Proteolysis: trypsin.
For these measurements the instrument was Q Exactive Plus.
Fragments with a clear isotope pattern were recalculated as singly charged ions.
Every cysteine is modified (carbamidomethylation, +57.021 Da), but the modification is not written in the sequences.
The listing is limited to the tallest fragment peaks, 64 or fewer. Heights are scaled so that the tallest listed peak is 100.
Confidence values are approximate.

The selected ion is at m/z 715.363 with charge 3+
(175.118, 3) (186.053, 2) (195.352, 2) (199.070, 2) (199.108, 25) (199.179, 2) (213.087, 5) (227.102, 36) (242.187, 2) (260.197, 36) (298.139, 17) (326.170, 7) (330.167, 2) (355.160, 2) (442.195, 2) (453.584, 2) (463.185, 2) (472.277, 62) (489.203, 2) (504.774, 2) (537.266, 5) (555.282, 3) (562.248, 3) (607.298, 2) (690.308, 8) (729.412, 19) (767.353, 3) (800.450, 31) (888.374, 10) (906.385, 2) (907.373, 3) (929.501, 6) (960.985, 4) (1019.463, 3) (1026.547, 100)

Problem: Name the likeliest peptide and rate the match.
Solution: {"FADEVGASELVPEAGSIPDIK": "near certain, 99%"}

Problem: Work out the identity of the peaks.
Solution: 1026.547 = y10, 472.277 = y4, 260.197 = y2, 227.102 = int(PE), 800.450 = y8, 199.108 = int(PE-28), 729.412 = y7, 298.139 = int(PEA), 888.374 = b9-18, 690.308 = b7, 326.170 = int(VPE), 929.501 = y9, 213.087 = int(PD), 1019.463 = b10, 562.248 = b5, 355.160 = int(PEAG), 906.385 = b9, 463.185 = b4, 442.195 = int(PEAGS), 504.774 = y10-18^2, 242.187 = y2-18, 330.167 = int(SEL)

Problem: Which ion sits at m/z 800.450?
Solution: It is y8 at m/z 800.450: the last 8 residues (AGSIPDIK), charge 1+.